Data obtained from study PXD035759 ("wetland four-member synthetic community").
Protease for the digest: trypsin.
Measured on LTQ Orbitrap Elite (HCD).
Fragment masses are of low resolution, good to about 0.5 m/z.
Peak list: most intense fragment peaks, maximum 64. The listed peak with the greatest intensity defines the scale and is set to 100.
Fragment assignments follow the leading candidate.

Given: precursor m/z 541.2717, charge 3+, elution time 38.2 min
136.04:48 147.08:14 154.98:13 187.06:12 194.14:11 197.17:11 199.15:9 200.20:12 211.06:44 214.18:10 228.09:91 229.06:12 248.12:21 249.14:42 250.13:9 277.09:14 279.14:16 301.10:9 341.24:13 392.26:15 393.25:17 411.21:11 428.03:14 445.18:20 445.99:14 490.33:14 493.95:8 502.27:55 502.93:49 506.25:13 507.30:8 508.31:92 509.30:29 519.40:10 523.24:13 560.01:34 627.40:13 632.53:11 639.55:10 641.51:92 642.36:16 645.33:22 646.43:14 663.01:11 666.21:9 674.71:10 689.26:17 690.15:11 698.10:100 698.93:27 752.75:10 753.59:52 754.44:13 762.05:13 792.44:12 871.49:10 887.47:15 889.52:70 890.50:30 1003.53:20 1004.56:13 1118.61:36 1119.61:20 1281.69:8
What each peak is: 147.08 y(1), 248.12 y(2), 411.21 y(3), 508.31 y(4), 645.33 y(5), 792.44 y(6), 889.52 y(7), 445.18 y(7)^2+, 1003.53 y(8), 502.27 y(8)^2+, 1118.61 y(9), 560.01 y(9)^2+, 1281.69 y(10), 641.51 y(10)^2+, 428.03 y(10)^3+, 698.10 y(11)^2+, 762.05 y(12)^2+, 228.09 b(2), 341.24 b(3), 393.25 y(3)-18, 490.33 y(4)-18, 871.49 y(7)-18, 200.20 a(2), 136.04 immonium Y, 509.30 y(4) iso1, 890.50 y(7) iso1, 1004.56 y(8) iso1, 1119.61 y(9) iso1
First choice: VQLYDNPFHPYTK, 0.99
Elemental formula: C77H108N18O21
Error: -0.2 ppm
Share of listed intensity explained: 61%
From protein: Oligopeptide/dipeptide ABC transporter, ATPase subunit (Ccel_1764, B8I2X2)
Protein's organism: Ruminiclostridium cellulolyticum
Observed mass: 1620.793 Da
Residues the ladder does not order: none